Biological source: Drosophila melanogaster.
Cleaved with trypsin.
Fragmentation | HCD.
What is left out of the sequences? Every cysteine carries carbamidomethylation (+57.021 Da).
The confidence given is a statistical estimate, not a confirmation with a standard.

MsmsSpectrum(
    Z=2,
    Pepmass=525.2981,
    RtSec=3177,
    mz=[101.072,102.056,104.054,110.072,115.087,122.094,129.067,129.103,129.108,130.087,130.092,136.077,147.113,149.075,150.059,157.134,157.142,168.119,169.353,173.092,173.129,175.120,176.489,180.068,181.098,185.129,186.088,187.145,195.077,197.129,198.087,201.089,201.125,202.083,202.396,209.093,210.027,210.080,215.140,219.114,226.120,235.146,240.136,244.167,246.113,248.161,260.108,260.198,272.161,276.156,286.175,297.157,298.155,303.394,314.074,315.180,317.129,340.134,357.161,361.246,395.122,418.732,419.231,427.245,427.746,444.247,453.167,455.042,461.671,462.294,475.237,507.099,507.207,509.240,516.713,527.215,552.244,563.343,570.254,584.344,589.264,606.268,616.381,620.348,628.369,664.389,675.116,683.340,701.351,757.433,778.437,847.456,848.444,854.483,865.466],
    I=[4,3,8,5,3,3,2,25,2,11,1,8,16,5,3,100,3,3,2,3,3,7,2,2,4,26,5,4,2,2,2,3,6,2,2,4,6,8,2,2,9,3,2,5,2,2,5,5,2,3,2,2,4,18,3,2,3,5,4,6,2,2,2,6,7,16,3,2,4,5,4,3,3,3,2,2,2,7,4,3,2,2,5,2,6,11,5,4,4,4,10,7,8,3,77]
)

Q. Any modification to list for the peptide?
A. No.

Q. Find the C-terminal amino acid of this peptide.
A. K, that is, lysine.

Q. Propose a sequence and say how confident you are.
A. AISNTTTTIK (0.99)

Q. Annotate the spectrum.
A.
- 129.10: y1-H2O+
- 130.09: y1-NH3+
- 147.11: y1+
- 157.13: a2+
- 173.13: IS-CO internal
- 185.13: b2+
- 187.15: TI-CO internal
- 197.13: TI-H2O internal
- 201.13: IS internal
- 202.08: SN internal
- 215.14: TI internal
- 244.17: a3+
- 260.20: y2+
- 272.16: b3+
- 361.25: y3+
- 462.29: y4+
- 563.34: y5+
- 664.39: y6+
- 778.44: y7+
- 847.46: y8-H2O+
- 848.44: y8-NH3+
- 865.47: y8+

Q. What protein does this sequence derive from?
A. Mitochondrial import inner membrane translocase subunit TIM44 (CG11779-RA, H5V8E8), residues 209 to 218; it is shared, with other genes numbering 3.